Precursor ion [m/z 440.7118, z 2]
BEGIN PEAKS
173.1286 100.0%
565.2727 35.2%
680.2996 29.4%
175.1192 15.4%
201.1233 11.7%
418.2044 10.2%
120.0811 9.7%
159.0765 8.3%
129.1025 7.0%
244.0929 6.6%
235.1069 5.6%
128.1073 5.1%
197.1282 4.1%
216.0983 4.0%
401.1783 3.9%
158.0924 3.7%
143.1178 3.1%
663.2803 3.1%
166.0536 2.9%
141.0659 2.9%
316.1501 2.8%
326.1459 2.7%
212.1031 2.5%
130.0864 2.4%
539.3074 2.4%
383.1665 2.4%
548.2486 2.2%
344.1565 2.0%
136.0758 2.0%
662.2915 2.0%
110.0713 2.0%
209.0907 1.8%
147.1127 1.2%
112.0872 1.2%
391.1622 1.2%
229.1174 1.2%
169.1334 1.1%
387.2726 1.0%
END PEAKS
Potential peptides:
1. SLDFGE[Carbamidomethyl]R [0.65]
Identified fragments:
mz,ion
173.1286,a2
565.2727,y4
680.2996,y5
175.1192,y1
201.1233,b2
418.2044,y3
120.0811,imm(F)
244.0929,internal-GE[Carbamidomethyl]
216.0983,internal-GE[Carbamidomethyl]-CO
401.1783,y3-NH3
158.0924,y1-NH3
316.1501,b3
548.2486,y4-NH3
344.1565,y2-NH3
662.2915,y5-H2O
112.0872,imm(R-NH3)
391.1622,internal-FGE[Carbamidomethyl]
229.1174,internal-LD

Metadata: The sample material stems from Arabidopsis thaliana. Recorded for this sample: material: seedlings, 3 days old; strain: Col-0; genotype: pACTIN2::FLAG-eL18y transgenic; extract: anti-FLAG immunoprecipitate; method: in-gel digest, nanoLC-MS/MS Q Exactive. Protease: trypsin. Precursors were fragmented using HCD.